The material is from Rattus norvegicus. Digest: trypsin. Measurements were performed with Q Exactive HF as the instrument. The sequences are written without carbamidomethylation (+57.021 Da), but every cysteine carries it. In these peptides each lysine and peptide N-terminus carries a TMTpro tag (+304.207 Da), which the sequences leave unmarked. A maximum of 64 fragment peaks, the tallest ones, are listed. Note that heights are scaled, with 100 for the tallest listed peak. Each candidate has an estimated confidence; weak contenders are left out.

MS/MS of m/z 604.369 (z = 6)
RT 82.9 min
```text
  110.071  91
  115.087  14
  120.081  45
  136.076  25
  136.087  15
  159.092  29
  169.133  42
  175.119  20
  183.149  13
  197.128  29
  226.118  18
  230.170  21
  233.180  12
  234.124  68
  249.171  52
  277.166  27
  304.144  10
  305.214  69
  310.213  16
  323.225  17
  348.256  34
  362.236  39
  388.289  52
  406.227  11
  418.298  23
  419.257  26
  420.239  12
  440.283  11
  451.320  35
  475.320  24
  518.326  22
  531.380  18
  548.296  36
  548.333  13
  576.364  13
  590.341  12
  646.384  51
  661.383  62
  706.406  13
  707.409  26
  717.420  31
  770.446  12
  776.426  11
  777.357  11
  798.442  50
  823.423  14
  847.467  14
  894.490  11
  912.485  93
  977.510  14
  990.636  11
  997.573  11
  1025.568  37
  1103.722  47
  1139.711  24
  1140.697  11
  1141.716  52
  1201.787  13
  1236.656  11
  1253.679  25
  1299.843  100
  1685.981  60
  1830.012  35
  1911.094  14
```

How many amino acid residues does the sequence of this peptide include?
Its length is 24 residues.

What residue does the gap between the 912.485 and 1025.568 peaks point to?
The separation is 113.083, consistent with leucine or isoleucine (L/I) at residue mass 113.084.

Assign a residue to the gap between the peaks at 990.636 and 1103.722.
Subtraction gives 113.086, which matches the residue mass of leucine or isoleucine (L/I) (113.084).

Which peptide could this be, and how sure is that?
NELHNLLDKPQLQGIPVLVLGNKR
Estimated confidence: 99%
Alternatives: none close

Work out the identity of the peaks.
1299.843 (y9), 912.485 (b5), 110.071 (imm(H)), 305.214 (cleaved tag), 661.383 (b3), 1685.981 (b9), 798.442 (b4), 1103.722 (y7), 1025.568 (b6), 548.296 (b2), 419.257 (b1), 1253.679 (b8), 175.119 (y1), 310.213 (int. IPV), 1911.094 (b11), 770.446 (a4), 1236.656 (b8-NH3), 997.573 (a6), 990.636 (y6)

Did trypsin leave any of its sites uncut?
Missed cleavages: 1; C-terminal to K23.

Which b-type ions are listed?
b1, b2, b3, b4, b5, b6, b8, b9 and b11.

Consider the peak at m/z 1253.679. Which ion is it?
m/z 1253.679, ion b8, the first 8 residues (NELHNLLD), charge 1+.